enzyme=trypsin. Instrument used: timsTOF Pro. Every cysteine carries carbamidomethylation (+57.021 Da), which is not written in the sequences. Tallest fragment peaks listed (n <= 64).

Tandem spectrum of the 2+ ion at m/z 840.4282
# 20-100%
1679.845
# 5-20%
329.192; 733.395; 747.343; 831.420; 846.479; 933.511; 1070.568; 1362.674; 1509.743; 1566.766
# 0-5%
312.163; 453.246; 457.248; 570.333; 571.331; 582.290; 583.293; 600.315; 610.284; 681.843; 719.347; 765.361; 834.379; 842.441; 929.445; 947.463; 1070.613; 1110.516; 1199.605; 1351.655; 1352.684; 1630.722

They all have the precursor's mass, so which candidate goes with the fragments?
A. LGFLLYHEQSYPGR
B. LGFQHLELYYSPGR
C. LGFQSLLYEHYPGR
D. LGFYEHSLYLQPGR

Chosen: D (LGFYEHSLYLQPGR).

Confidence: high, 99%
Peak identities: precursor = 1679.845, y8 = 933.511, y9 = 1070.568, y3 = 329.192, y6 = 733.395, y11 = 1362.674, y7 = 846.479, precursor-H2O²⁺ = 831.420, b6 = 747.343, y13 = 1566.766, y12 = 1509.743, a6 = 719.347, y11²⁺ = 681.843, y10 = 1199.605, b7 = 834.379, b5 = 610.284, y4 = 457.248, b8-H2O = 929.445, b9 = 1110.516, b8 = 947.463, y10²⁺ = 600.315, y5 = 570.333, y3-NH3 = 312.163, a5 = 582.290, b11 = 1351.655